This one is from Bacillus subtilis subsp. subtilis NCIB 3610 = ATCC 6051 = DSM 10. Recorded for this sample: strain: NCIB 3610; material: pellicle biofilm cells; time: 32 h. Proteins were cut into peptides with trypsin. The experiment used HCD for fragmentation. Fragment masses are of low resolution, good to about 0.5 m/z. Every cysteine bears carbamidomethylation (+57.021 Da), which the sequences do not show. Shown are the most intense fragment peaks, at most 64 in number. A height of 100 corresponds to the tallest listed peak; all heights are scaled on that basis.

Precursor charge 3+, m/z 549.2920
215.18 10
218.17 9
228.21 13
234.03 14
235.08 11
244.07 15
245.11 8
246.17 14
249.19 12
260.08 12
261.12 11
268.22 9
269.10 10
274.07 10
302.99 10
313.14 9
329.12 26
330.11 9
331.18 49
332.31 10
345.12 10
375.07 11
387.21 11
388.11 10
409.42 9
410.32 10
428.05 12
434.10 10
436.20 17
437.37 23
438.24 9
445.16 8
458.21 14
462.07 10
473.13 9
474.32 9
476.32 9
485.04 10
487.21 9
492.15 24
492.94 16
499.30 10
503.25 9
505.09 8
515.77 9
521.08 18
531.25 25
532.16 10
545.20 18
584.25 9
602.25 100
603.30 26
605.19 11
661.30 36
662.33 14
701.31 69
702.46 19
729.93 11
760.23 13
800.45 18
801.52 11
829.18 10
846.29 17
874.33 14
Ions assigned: y2 +VR = 274.07, y3 +L = 387.21, y4 +A = 458.21, y5 +S = 545.20, y6 +G = 602.25, y7 +V = 701.31, y8 +V = 800.45, b3 +MNE = 375.07, b8 = 846.29, b9²⁺ +V = 473.13, y6-H2O = 584.25, y6 M+1 = 603.30, y7 M+1 = 702.46, y8 M+1 = 801.52
Matches:
#1 MNEISDGVVVGSALVR [0.99]
PTMs: none; Monoisotopic mass: 1644.8505 Da; Error: +2.2 ppm; Share of listed intensity explained: 34%; Protein match: Tryptophan synthase alpha chain (trpA, P07601); Protein positions: 216-231; Neutral mass: 1644.854 Da; Residues the ladder does not order: M1-E3, I4-V8, V15-R16